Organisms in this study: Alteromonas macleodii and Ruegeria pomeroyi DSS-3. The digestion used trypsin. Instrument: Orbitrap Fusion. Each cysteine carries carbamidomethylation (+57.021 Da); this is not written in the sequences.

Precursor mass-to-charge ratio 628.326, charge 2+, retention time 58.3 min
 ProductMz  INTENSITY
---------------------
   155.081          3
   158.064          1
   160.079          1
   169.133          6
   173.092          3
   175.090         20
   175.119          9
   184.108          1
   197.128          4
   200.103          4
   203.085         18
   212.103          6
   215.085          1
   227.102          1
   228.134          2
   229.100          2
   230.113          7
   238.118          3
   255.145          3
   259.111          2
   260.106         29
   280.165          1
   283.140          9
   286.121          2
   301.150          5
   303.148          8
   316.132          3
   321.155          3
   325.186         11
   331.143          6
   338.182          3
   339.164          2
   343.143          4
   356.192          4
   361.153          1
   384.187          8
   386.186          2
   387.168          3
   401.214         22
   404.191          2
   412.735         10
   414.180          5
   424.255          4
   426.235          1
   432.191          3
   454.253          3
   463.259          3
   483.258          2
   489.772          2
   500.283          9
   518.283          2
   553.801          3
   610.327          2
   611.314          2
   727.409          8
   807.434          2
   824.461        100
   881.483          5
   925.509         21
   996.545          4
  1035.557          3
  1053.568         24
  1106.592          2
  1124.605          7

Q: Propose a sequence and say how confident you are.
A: MAGATPVQVPER (0.99)

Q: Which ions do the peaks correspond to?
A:
* 155.08 = AT-H2O internal
* 169.13 = PV-CO internal
* 173.09 = AT internal
* 175.09 = a_2
* 175.12 = y_1
* 197.13 = PV internal
* 200.10 = AGA internal
* 203.09 = b_2
* 212.10 = GAT-H2O internal
* 227.10 = PE internal
* 228.13 = VQ internal
* 230.11 = GAT internal
* 260.11 = b_3
* 301.15 = AGAT internal
* 303.15 = a_4
* 325.19 = PVQ internal
* 331.14 = b_4
* 384.19 = y_3-NH3
* 401.21 = y_3
* 412.74 = y_7++
* 414.18 = b_5-H2O
* 424.26 = PVQV internal
* 426.24 = TPVQ internal
* 432.19 = b_5
* 454.25 = y_8-H2O++
* 463.26 = y_8++
* 483.26 = y_4-NH3
* 489.77 = y_9-H2O++
* 500.28 = y_4
* 518.28 = y_10-H2O++
* 553.80 = y_11-H2O++
* 610.33 = y_5-H2O
* 611.31 = y_5-NH3
* 727.41 = y_6
* 807.43 = y_7-NH3
* 824.46 = y_7
* 925.51 = y_8
* 996.55 = y_9
* 1035.56 = y_10-H2O
* 1053.57 = y_10
* 1106.59 = y_11-H2O
* 1124.61 = y_11

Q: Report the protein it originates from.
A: Histidinol-phosphate aminotransferase (hisC, Q5LNM6, Ruegeria pomeroyi), residues 122 to 133.

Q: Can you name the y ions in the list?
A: y1, y3, y4, y6, y7, y8, y9, y10 and y11.

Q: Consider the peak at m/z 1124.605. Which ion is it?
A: Peak at m/z 1124.605, assigned y_11: the last 11 residues (AGATPVQVPER), charge 1+.